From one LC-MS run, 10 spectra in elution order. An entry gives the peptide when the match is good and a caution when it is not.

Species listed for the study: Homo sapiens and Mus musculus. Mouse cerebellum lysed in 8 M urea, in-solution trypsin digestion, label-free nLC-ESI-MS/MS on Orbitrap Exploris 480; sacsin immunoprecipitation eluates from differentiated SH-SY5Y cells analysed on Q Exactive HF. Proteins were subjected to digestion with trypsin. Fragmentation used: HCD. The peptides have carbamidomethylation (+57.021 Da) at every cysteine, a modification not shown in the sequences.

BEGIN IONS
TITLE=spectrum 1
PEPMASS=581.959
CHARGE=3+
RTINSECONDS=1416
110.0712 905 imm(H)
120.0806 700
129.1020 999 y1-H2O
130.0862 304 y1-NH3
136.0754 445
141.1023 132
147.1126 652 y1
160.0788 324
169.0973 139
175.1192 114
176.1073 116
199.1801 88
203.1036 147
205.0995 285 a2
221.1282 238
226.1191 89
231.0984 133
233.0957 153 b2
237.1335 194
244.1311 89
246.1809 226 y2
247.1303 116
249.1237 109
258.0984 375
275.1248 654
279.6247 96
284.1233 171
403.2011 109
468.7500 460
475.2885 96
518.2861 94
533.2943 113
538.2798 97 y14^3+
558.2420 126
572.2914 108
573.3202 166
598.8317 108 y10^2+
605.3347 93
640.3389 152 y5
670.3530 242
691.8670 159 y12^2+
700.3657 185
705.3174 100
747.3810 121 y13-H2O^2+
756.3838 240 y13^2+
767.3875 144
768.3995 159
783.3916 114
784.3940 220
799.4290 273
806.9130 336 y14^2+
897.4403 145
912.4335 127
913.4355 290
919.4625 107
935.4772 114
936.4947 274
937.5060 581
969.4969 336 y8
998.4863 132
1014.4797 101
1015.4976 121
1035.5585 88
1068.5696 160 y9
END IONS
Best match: MTEADKVSELHQEVK 99%

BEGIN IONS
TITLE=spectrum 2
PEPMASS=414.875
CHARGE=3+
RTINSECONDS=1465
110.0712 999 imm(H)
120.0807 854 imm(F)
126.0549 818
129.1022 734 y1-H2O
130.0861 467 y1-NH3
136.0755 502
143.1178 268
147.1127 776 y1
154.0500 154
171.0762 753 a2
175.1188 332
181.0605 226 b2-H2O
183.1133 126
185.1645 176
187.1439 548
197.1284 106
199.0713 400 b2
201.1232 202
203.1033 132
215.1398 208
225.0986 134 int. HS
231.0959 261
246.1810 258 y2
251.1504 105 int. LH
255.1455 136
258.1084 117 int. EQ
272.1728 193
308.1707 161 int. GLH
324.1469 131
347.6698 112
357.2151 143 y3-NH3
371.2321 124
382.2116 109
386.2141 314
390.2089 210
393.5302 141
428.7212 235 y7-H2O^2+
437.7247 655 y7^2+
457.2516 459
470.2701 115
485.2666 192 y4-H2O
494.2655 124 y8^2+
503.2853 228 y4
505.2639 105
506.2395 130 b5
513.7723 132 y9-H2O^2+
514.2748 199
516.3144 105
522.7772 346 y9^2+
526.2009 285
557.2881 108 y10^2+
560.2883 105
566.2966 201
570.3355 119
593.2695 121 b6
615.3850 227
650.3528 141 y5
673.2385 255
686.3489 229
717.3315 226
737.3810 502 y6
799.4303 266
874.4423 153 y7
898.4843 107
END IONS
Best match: ES(-18.01)GLHSFEQVK 65% or E(-18.01)SGLHSFEQVK 25%
These differ only in where the modification sits.

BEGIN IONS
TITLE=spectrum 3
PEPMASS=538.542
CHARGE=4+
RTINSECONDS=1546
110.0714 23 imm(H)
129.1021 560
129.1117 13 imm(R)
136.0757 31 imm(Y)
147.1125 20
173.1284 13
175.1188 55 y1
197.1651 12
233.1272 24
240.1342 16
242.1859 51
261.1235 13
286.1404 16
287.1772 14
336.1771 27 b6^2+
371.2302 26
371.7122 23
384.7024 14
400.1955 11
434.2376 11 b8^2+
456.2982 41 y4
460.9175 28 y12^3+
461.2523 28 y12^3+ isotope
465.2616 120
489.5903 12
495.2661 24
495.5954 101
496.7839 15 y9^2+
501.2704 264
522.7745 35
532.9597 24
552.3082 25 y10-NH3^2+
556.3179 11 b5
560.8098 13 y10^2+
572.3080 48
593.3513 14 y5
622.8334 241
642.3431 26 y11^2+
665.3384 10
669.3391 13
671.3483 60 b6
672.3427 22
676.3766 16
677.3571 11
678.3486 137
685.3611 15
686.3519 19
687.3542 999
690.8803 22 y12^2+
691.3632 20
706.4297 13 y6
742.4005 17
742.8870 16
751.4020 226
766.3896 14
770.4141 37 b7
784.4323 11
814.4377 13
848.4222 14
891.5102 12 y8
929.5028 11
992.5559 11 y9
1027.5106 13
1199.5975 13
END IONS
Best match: KREAADVPYQTGQLHPAIR at M+1 90%

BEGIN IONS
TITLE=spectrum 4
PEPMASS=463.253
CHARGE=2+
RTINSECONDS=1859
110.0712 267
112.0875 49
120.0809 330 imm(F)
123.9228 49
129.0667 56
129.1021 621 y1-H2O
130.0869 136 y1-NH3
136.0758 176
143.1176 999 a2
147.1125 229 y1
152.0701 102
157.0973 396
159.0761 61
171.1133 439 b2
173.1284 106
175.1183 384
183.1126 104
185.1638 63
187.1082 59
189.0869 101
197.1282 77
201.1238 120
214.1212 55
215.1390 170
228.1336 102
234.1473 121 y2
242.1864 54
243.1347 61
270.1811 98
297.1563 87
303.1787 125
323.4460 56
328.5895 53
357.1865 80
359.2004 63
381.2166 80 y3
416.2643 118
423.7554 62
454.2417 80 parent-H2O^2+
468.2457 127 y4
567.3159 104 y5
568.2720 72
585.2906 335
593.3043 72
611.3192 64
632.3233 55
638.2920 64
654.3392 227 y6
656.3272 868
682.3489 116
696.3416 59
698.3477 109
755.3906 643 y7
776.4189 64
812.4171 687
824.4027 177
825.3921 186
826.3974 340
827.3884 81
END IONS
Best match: GITSVSFSK 99%

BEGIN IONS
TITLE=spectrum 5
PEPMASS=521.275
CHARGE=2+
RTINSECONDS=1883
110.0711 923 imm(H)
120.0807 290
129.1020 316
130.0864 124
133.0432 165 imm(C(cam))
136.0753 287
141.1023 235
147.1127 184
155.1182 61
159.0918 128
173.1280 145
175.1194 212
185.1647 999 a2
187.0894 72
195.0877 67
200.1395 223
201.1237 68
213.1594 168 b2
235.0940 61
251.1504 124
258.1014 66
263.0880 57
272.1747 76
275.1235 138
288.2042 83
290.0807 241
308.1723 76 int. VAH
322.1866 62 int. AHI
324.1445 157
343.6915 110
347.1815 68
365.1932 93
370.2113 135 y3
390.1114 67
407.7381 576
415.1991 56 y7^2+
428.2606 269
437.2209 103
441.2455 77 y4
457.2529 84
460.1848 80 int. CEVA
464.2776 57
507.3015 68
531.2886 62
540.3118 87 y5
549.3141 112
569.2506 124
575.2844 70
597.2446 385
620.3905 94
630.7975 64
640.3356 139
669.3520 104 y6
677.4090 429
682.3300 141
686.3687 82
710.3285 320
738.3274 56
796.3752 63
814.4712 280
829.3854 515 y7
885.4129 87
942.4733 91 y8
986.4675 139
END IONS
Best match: VICEVAHIT 90%

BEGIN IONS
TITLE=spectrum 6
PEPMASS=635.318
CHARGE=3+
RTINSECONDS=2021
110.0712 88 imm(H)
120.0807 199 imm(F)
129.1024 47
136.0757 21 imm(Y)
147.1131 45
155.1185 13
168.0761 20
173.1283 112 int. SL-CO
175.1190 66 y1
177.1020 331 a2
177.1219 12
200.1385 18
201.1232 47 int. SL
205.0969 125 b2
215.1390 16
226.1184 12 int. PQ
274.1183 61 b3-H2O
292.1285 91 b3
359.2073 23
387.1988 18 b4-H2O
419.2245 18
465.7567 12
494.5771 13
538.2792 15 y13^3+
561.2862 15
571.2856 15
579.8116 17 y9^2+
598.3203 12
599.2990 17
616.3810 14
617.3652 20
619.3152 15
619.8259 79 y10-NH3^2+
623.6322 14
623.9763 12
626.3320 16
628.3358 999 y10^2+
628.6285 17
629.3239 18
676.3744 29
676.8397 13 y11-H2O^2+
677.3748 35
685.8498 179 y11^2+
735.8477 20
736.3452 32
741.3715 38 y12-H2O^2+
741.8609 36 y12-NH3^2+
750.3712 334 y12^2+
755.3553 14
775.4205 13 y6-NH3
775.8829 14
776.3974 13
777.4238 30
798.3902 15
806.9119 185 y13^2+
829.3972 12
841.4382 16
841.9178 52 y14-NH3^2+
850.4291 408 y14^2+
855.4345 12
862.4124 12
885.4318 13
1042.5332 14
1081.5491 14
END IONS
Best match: GFSLEDPQTHANRIYR 90%

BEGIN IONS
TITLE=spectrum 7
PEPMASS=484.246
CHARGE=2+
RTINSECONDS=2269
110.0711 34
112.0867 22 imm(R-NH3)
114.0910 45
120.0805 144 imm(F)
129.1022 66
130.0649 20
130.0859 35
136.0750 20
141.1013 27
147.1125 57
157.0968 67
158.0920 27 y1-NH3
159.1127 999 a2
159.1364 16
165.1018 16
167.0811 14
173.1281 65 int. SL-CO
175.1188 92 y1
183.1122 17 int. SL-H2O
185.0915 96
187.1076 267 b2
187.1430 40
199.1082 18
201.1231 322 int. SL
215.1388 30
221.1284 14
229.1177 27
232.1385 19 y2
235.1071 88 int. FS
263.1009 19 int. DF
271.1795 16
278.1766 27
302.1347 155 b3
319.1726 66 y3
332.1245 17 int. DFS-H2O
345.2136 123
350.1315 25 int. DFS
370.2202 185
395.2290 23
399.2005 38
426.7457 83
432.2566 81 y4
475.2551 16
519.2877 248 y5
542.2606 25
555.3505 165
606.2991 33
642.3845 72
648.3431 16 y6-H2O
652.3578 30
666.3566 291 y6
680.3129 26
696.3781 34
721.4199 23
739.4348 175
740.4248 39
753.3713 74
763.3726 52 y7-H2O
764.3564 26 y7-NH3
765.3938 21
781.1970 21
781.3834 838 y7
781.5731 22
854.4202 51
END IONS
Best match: SVDFSLSGR 99%

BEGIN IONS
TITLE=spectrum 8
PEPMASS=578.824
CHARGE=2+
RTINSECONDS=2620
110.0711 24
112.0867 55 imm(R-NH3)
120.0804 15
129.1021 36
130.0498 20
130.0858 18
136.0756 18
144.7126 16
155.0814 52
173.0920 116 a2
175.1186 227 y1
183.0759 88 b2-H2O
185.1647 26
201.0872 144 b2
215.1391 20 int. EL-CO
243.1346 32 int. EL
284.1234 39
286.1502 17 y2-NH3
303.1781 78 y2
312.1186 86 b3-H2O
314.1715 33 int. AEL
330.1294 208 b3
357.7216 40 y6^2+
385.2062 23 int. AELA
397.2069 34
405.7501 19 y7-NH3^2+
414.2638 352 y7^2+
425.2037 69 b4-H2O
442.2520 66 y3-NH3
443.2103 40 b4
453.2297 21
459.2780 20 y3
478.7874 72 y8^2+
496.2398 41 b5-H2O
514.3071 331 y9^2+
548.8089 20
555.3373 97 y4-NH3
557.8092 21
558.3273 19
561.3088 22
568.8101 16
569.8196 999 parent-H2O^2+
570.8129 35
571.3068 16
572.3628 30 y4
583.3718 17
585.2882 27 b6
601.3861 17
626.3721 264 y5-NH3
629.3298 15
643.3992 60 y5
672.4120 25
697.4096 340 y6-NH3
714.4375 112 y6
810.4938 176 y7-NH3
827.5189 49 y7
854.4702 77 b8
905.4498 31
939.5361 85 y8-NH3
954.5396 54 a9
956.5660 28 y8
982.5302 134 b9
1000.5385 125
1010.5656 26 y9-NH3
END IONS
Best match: EAELAALRQR 99%

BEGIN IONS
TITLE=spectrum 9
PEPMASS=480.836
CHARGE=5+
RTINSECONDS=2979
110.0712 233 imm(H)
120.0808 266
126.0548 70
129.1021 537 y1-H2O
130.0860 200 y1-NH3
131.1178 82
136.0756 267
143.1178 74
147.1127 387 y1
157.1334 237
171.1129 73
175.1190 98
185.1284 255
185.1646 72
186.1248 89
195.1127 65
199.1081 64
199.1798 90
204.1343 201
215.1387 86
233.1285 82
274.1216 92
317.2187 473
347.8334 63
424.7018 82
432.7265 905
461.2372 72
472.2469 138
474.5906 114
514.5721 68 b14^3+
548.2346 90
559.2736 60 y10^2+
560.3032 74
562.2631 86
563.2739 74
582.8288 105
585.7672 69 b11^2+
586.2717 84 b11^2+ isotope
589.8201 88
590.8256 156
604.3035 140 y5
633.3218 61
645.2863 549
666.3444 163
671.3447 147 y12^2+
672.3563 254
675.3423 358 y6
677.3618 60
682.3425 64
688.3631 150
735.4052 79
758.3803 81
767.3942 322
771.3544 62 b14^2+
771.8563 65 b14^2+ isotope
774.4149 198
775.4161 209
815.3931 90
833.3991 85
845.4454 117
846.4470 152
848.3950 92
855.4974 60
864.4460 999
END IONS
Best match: QASAAENHIHE(-18.01)LEEALAGERDK 20% or QAS(-18.01)AAENHIHELEEALAGERDK 10% or QASAAE(-18.01)NHIHELEEALAGERDK 5%
These differ only in where the modification sits.

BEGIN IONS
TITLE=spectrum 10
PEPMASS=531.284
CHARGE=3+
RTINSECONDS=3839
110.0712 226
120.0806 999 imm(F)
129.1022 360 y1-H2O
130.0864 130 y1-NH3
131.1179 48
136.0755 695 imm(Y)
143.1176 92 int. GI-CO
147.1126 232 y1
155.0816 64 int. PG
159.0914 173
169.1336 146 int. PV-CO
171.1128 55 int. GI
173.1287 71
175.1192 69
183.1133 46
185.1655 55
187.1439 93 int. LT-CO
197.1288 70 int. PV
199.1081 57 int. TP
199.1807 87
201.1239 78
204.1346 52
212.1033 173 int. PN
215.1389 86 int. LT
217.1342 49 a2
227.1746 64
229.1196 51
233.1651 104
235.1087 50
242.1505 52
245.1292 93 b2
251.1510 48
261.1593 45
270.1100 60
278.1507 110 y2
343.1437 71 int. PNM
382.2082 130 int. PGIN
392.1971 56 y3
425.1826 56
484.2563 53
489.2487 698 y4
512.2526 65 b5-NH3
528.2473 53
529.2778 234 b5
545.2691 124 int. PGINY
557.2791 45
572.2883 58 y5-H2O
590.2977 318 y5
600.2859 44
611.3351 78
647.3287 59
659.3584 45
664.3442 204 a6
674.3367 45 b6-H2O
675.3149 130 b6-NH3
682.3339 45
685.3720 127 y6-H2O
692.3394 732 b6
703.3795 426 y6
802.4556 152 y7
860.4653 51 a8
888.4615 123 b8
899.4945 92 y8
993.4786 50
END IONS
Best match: FPGINYPVLTPNMK at M+1 99%